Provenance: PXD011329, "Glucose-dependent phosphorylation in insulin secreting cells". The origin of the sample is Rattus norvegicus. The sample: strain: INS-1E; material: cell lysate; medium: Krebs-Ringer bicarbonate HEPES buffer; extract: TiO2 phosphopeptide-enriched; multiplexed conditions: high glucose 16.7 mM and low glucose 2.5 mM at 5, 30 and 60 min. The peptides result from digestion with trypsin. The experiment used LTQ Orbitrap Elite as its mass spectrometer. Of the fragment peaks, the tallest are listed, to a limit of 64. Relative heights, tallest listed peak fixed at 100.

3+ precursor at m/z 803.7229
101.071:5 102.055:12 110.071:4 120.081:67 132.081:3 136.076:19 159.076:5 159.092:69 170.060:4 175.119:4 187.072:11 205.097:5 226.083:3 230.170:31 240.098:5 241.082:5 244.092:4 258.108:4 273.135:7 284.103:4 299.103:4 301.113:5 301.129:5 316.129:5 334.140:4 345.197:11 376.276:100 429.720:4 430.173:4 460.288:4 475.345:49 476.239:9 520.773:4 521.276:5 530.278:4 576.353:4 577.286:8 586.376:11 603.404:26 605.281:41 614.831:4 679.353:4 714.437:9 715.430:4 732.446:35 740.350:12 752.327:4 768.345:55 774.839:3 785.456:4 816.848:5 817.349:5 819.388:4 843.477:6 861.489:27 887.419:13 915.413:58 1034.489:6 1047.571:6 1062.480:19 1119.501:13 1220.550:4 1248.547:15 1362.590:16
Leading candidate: [TMT6plex]-DMEYFFGENWEEQVK[TMT6plex]
Confidence: very high
Runners-up: none
Calculated mass: 2408.1400 Da; Error: +2.8 ppm; Explained intensity: 90%; Cleavages seen: 14 of 14; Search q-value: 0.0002; Taxon: Rattus norvegicus
Annotated peaks: 376.28: y1, 159.09: immonium W, 120.08: immonium F, 915.41: b5, 768.35: b4, 475.35: y2, 605.28: b3, 732.45: y4, 230.17: cleaved tag, 861.49: y5, 603.40: y3, 136.08: immonium Y, 1062.48: b6, 1362.59: b9, 1248.55: b8, 887.42: a5, 1119.50: b7, 102.06: immonium E, 740.35: a4, 586.38: y3-NH3, 345.20: b1, 187.07: int GE, 714.44: y4-H2O, 476.24: b2, 577.29: a3, 273.14: int NW-CO, 1047.57: y6, 843.48: y5-H2O, 1034.49: a6, 101.07: immonium Q, 205.10: int FG, 301.13: int NW, 316.13: int WE, 301.11: int GEN, 240.10: int EQ-H2O, 159.08: int GE-CO, 1220.55: a8, 430.17: int ENW, 244.09: int EN, 258.11: int EQ, 334.14: int FGE, 226.08: int EN-H2O